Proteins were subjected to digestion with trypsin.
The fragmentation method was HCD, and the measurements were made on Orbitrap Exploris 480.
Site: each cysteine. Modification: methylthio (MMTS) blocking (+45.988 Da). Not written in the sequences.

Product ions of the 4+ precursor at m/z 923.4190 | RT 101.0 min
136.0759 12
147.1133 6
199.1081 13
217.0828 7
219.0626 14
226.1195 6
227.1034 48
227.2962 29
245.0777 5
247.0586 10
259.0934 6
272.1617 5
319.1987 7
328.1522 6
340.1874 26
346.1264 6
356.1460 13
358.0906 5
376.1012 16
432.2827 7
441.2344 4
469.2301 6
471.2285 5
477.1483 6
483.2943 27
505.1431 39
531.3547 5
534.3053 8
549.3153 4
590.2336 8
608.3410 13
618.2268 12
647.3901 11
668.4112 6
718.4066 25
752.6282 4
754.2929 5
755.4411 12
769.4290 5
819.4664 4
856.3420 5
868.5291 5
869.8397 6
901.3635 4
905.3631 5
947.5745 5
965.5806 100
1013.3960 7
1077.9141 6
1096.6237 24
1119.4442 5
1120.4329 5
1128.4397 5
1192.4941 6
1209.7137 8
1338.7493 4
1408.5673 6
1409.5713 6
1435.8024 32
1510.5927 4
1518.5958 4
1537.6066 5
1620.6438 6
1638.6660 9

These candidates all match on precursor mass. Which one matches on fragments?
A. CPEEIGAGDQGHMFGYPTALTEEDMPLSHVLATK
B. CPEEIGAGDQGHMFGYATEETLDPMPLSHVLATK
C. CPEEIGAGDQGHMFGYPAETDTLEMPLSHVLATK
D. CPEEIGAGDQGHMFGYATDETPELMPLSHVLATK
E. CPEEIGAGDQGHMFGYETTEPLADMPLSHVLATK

CPEEIGAGDQGHMFGYATDETPELMPLSHVLATK, candidate D. Tally of matched b and y ions: 16 for A, 17 for B, 17 for C, 24 for D and 16 for E.

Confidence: high
Peaks accounted for:
mz,ion
147.1133,y(1) +K
319.1987,y(3) +AT
432.2827,y(4) +L
531.3547,y(5) +V
668.4112,y(6) +H
755.4411,y(7) +S
868.5291,y(8) +L
965.5806,y(9) +P
483.2943,y(9)++
1096.6237,y(10) +M
1209.7137,y(11) +L
1338.7493,y(12) +E
1435.8024,y(13) +P
718.4066,y(13)++
247.0586,b(2) +CP
376.1012,b(3) +E
505.1431,b(4) +E
618.2268,b(5) +I
1518.5958,b(14)
869.8397,b(16)++ +GY
905.3631,b(17)++ +A
1013.3960,b(19)++ +TD
1077.9141,b(20)++ +E
1128.4397,b(21)++ +T
947.5745,y(9)-H2O
358.0906,b(3)-H2O
1119.4442,b(21)-H2O++
219.0626,a(2)
477.1483,a(4)
590.2336,a(5)
199.1081,internal TP
217.0828,internal TD
227.1034,internal PE
245.0777,internal DE
259.0934,internal EE
328.1522,internal ETP
340.1874,internal PEL
346.1264,internal TDE
356.1460,internal PEE
441.2344,internal TPEL
469.2301,internal PEEI
471.2285,internal PELM
534.3053,internal PLSHV
647.3901,internal PLSHVL
136.0759,Y immonium